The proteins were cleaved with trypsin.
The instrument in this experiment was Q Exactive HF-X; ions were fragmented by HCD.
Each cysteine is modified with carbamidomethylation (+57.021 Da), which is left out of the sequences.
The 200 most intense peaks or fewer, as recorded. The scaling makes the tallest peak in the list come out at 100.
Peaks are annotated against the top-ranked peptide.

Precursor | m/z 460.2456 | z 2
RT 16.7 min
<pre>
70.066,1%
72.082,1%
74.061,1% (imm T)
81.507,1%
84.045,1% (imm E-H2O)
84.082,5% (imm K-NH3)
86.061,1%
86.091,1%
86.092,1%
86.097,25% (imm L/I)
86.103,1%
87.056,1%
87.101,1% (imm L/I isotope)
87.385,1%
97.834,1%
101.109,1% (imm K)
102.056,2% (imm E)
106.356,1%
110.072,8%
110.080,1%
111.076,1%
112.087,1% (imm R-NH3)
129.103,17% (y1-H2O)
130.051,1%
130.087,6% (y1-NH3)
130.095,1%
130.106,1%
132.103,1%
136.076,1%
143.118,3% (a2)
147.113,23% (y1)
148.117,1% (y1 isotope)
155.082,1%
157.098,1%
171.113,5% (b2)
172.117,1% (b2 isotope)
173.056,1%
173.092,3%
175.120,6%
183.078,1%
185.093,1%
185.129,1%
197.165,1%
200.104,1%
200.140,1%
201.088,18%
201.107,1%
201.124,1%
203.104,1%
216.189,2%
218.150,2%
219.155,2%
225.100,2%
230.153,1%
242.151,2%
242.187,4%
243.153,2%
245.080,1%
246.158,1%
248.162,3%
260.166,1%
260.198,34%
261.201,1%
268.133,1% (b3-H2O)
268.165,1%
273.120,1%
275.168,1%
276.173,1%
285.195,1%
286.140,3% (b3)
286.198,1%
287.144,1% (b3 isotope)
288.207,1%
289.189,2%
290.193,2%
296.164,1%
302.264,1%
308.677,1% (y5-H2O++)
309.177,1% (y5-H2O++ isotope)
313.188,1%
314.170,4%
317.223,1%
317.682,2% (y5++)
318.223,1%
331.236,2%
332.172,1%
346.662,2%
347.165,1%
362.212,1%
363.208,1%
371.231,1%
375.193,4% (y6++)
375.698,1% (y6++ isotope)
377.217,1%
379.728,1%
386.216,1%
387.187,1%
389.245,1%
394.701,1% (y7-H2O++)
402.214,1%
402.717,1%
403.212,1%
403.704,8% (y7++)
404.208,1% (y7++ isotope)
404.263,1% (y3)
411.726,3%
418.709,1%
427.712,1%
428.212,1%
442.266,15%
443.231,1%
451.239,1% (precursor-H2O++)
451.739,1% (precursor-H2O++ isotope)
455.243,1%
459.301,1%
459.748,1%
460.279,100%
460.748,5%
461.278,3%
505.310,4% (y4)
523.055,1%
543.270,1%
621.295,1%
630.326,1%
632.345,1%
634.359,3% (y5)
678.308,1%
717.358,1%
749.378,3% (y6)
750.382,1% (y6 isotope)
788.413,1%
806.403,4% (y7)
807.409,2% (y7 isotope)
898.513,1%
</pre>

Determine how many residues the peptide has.
Peptide length = 8 residues.

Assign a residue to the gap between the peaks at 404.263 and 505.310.
A gap of 101.047 fits threonine (T), residue mass 101.048.

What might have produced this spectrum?
LGDETTRK - 0.98

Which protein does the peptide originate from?
Photosystem II CP47 reaction center protein (psbB, D1J718), residues 499 to 506.